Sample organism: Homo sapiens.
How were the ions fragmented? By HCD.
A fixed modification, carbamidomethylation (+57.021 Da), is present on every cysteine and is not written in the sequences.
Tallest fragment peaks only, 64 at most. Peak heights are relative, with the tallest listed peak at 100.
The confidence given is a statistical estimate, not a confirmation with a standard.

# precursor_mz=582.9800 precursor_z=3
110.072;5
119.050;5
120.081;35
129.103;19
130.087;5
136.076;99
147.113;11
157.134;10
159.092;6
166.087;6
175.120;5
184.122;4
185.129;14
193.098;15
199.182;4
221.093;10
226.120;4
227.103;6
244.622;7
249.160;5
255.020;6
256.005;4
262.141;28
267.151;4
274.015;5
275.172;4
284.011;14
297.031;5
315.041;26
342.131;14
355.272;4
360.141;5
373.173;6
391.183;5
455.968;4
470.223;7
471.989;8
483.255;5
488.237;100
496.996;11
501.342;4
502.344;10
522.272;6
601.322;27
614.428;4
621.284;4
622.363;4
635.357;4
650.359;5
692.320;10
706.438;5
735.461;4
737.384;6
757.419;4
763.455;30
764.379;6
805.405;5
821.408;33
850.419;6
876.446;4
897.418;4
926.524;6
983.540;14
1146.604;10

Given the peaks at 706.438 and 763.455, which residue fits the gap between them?
Measured gap 57.017 versus residue mass 57.021: a match to glycine (G).

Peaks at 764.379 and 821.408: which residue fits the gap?
The step is 57.029; glycine (G) has residue mass 57.021 and matches it.

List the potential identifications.
KLIFFGGYGYLPEDK, probability 0.99

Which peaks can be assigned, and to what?
* 120.081 = imm(F)
* 129.103 = y1-H2O+
* 130.087 = y1-NH3+
* 136.076 = imm(Y)
* 147.113 = y1+
* 193.098 = int GY-CO
* 221.093 = int GY
* 227.103 = int PE
* 244.622 = y4++
* 262.141 = y2+
* 342.131 = int PED
* 355.272 = b3+
* 373.173 = y3-H2O+
* 391.183 = y3+
* 470.223 = y4-H2O+
* 488.237 = y4+
* 502.344 = b4+
* 601.322 = y5+
* 706.438 = b6+
* 735.461 = a7+
* 763.455 = b7+
* 764.379 = y6+
* 821.408 = y7+
* 926.524 = b8+
* 983.540 = b9+
* 1146.604 = b10+